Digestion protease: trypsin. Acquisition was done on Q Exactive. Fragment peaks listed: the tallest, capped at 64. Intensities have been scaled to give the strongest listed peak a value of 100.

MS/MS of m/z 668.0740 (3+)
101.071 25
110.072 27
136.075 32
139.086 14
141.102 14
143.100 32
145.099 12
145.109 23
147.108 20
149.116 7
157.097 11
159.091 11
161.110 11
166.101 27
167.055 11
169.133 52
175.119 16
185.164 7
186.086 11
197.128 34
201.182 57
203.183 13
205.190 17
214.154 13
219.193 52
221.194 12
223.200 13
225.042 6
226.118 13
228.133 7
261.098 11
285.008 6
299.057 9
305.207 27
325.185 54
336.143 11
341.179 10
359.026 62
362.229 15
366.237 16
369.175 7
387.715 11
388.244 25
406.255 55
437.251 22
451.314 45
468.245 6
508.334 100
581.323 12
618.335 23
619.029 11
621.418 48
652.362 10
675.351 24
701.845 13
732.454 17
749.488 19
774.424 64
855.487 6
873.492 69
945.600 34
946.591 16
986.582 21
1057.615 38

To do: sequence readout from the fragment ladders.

A neutral mass of 2001.200 Da follows from the precursor at m/z 668.0740 with charge 3+.

Starting from water plus a proton (19.018), the y series reads from the C-terminus:
y1 451.314: +432.296 = K(+304.21)
y2 508.334: +57.020 = G
y3 621.418: +113.084 = L/I
y4 749.488: +128.070 = Q
y6 945.600: +196.112 = a gap, perhaps P + V
Interval from the last y ion to the full peptide (MH+): 1056.61 = an unresolved gap

b series, N-terminal residue first, counted from a proton (1.007):
b1 406.255: +405.248 = T with the terminal +304.21
b3 618.335: +212.080 = a gap, perhaps D + P
b4 675.351: +57.016 = G
b5 774.424: +99.073 = V
b6 873.492: +99.068 = V
b7 986.582: +113.090 = L/I
b8 1057.615: +71.033 = A

These steps get as far as [iTRAQ8plex]-T[gap 212.080]GVVLA[gap 196.112]QLGK[iTRAQ8plex], leaving the gaps open. L = Leu or Ile.

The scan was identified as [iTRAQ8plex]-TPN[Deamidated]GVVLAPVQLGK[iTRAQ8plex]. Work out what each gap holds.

212.080 Da is PN[Deamidated], whose residues add up to 212.080.
196.112 Da is PV, whose residues add up to 196.121.
The peptide's calculated mass is 2001.208 Da.

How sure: 0.98
Annotation: 101.071 is Q immonium, 325.185 is int(PVQ), 369.175 is int(PN[Deamidated]GV), 406.255 is b1, 451.314 is y1, 468.245 is int(PN[Deamidated]GVV), 508.334 is y2, 581.323 is int(PN[Deamidated]GVVL), 618.335 is b3, 621.418 is y3, 675.351 is b4, 732.454 is y4-NH3, 749.488 is y4, 774.424 is b5, 855.487 is b6-H2O, 873.492 is b6, 945.600 is y6, 986.582 is b7, 1057.615 is b8